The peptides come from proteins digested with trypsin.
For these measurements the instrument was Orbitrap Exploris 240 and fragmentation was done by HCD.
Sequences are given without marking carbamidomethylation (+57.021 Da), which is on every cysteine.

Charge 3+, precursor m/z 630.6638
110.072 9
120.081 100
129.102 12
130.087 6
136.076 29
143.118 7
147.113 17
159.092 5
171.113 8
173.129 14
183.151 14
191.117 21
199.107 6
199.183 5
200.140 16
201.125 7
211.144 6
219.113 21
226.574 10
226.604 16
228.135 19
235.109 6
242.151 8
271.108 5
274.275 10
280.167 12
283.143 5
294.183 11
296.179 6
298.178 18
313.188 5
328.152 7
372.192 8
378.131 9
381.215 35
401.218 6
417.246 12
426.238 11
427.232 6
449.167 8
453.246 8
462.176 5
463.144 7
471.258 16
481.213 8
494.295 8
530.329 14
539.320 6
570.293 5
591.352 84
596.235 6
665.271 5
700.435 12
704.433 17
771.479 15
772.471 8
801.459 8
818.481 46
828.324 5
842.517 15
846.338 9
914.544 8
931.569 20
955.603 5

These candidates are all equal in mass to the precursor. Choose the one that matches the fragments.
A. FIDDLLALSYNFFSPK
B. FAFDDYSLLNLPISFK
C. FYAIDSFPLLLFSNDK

Option B, FAFDDYSLLNLPISFK. Number of matched b and y ions: 1 for A, 13 for B and 1 for C.

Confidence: firm, 99%
Ion assignments: 120.081 = imm. F, 591.352 = y5, 818.481 = y7, 381.215 = y3, 136.076 = imm. Y, 191.117 = a2, 219.113 = b2, 931.569 = y8, 228.135 = int(LN), 298.178 = int(PIS), 147.113 = y1, 704.433 = y6, 200.140 = int(LN-CO), 173.129 = int(SL-CO), 183.151 = int(LP-CO), 280.167 = int(PIS-H2O), 129.102 = y1-H2O, 294.183 = y2, 846.338 = b7, 378.131 = int(FDD), 481.213 = b4, 449.167 = int(AFDD), 914.544 = y8-NH3, 801.459 = y7-NH3, 494.295 = y4, 201.125 = int(SL), 596.235 = b5, 130.087 = y1-NH3, 211.144 = int(LP), 235.109 = int(SF), 296.179 = y5 2+, 828.324 = b7-H2O